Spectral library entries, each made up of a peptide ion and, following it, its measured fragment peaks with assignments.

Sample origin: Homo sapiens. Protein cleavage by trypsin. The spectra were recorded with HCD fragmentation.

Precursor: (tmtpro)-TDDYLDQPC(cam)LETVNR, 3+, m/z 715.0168
110.071 9
112.087 5 immonium R-NH3
115.087 9
116.071 2
119.049 2
120.081 5
136.076 70 immonium Y
158.092 4 y1-NH3
167.082 3
175.119 30 y1
183.113 2 int TV-H2O
187.071 3
201.124 2 int TV
208.108 3
226.083 2
229.118 8 int LD
230.096 13 int PC(cam)-CO
230.172 7
232.178 2
233.182 3
244.093 8 int DQ
246.127 5
258.091 19 int PC(cam)
272.136 7 y2-NH3
288.203 3
289.162 8 y2
305.216 8 cleaved tag
369.123 7
371.175 5 int PC(cam)L
376.290 4
388.230 5 y3
404.285 11
406.264 7 b1
451.322 5
489.274 21 y4
494.747 7 y8++
495.250 8 y8++ isotope
500.217 5 int PC(cam)LE
503.355 7
521.291 11 b2
535.306 3
537.293 3
549.772 3 y9-H2O++
550.269 4 y9-NH3++
574.387 5
583.252 3
584.377 4
589.364 3
591.344 3
600.309 4 y5-H2O
602.378 7
602.434 17
614.329 5
618.320 24 y5
630.394 2
635.316 3
636.317 100 b3
673.361 4
731.404 26 y6
736.398 2
739.395 4
745.418 3
771.386 13 a4
772.380 8
798.380 2
799.381 77 b4
817.474 5
851.423 3
868.437 9
874.418 5 y7-NH3
884.469 4 a5
891.434 25 y7
897.477 3
912.464 12 b5
930.572 3
943.474 4
944.473 10
971.466 5 y8-NH3
972.464 5 y8-NH3 isotope
988.487 55 y8
989.490 62 y8 isotope
1027.494 20 b6
1045.523 3
1059.507 2
1099.521 9 y9-NH3
1100.523 12 y9-NH3 isotope
1114.562 2
1116.541 4 y9
1117.546 5 y9 isotope
1146.536 4
1155.549 5 b7
1156.557 5 b7 isotope
1201.607 3
1231.572 4 y10
1232.576 7
1268.657 5
1269.659 15
1270.659 15
1273.676 6
1275.675 9
Est. probability: 99%

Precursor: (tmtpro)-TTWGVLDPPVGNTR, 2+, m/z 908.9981
110.071 1
175.119 4 y1
230.171 3
233.181 1
276.166 1 y2
294.181 1 int PPV
305.215 3 cleaved tag
362.237 1
378.268 1 a1
406.263 6 b1
447.230 1 y4
451.321 2
463.284 1
465.245 1 int PPVGN
489.301 1 b2-H2O
507.311 4 b2
566.292 1 int PPVGNT
583.318 2
584.304 3
626.323 1 y6-NH3
643.351 2 y6
665.395 2 a3
680.370 4
693.390 2 b3
696.373 1
706.356 1
722.392 3 y7-H2O
723.378 12 y7-NH3
740.335 1
740.402 100 y7
750.410 5 b4
796.415 1
821.482 1 a5
822.488 2
849.480 4 b5
962.564 1 b6
963.567 2
1077.589 9 b7
1078.592 13
1656.851 2
1657.849 3
1660.863 2
1662.864 2
Est. probability: 99%

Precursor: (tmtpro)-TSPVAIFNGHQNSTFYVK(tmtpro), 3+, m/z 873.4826
110.071 98 immonium H
120.081 20 immonium F
136.076 6 immonium Y
155.093 7
167.092 14 int GH-CO
169.133 4 int PV-CO
175.119 3
178.061 3
195.088 10 int GH
197.128 3 int PV
230.171 20
232.178 5
233.182 7
262.118 3 int FN
264.109 4
266.124 8 int HQ
268.165 7 int PVA
284.160 3 int SPV
286.672 3
295.678 8
305.215 16 cleaved tag
309.131 4 int NGH
319.139 4 int FNG
323.147 6 int GHQ
345.212 5
355.198 6 int SPVA
362.237 3
380.731 11
388.289 6
406.263 25 b1
411.177 7
428.204 5
437.188 6 int NGHQ
437.272 5
451.321 89 y1
456.199 4 int FNGH
465.300 5 a2
475.285 9 b2-H2O
493.295 39 b2
550.389 42 y2
564.406 13
584.257 4
596.341 6
642.359 10 int PVAIFN
642.859 11
650.871 8
651.371 12
656.361 3 b10-NH3++
661.421 14 a4
664.868 11 b10++
665.369 12 b10++ isotope
673.382 14
673.881 15
677.489 7
689.416 50 b4
706.384 3
713.452 44 y3
714.891 8
720.888 5
728.896 14 b11++
729.398 16 b11++ isotope
732.457 9 a5
748.526 4
760.453 100 b5
763.914 4
771.920 3
772.422 3
785.918 7 b12++
786.416 11 b12++ isotope
820.428 4 b13-H2O++
820.928 5 b13-NH3++
829.938 5
845.540 9
860.521 26 y4
861.948 4
862.443 7
868.140 6
870.958 4 b14-H2O++
871.453 9 b14-NH3++
944.987 7 b15-NH3++
953.993 3
961.569 15 y5
992.616 4 a7
1020.605 15 b7
1035.516 3
1048.599 16 y6
1134.651 16 b8
1145.619 5 y7-NH3
1162.642 18 y7
1163.646 19 y7 isotope
1173.631 5
1191.668 26 b9
1223.635 3
1229.645 3
1273.674 8 y8-NH3
1290.707 8 y8
1291.704 9 y8 isotope
1300.710 3
1301.687 3
1329.730 4
Est. probability: 99%

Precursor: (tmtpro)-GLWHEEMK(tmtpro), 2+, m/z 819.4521
110.071 20 immonium H
117.395 3
159.091 6 immonium W
164.755 3
173.150 3
179.171 4
230.172 32
232.178 9
233.181 17
249.098 3 int HE-H2O
267.108 10 int HE
305.216 23 cleaved tag
324.145 9 int WH
362.237 60 b1
378.140 6 int HEE-H2O
388.289 8
396.152 8 int HEE
437.226 3 int LWH
447.326 38 a2
451.321 50 y1
453.188 4 int WHE
474.317 4
475.321 100 b2
489.255 6 y5++
492.346 3
527.190 7 int HEEM
529.278 3
545.202 3
582.233 7 int WHEE
582.361 43 y2
617.412 7
623.292 5
625.410 4
633.405 42 a3
637.325 3
661.327 3
661.400 85 b3
673.297 6
679.309 3
693.394 9 y3-H2O
695.315 3
711.404 51 y3
745.328 4
748.340 5
752.336 4
766.362 5
770.464 37 a4
772.376 4
798.458 75 b4
810.447 3 precursor-H2O++
816.366 9
817.367 10
821.376 6
822.438 8 y4-H2O
840.446 61 y4
895.400 3
896.404 7
899.509 17 a5
901.417 6
927.501 55 b5
977.505 79 y5
1002.450 5
1003.447 7
1007.456 3
1008.466 5
1026.450 4
1027.446 5
1028.554 12 a6
1032.464 4
1056.543 57 b6
1159.593 9 a7
1163.581 25 y6
1173.557 5
1187.583 26 b7
1204.605 3
1205.599 12
1245.581 4
1252.612 4
1253.615 4
1276.674 7 y7
1315.636 6
1317.620 6
1325.653 4
1327.657 3
1329.652 4
1333.691 17
1405.723 6
1406.718 6
1408.740 11
1458.747 7
1459.741 15
1462.748 8
1463.758 10
1464.758 12
1475.771 19
1476.762 68
1477.760 89
1480.769 46
1481.771 57
1482.775 70
Est. probability: 99%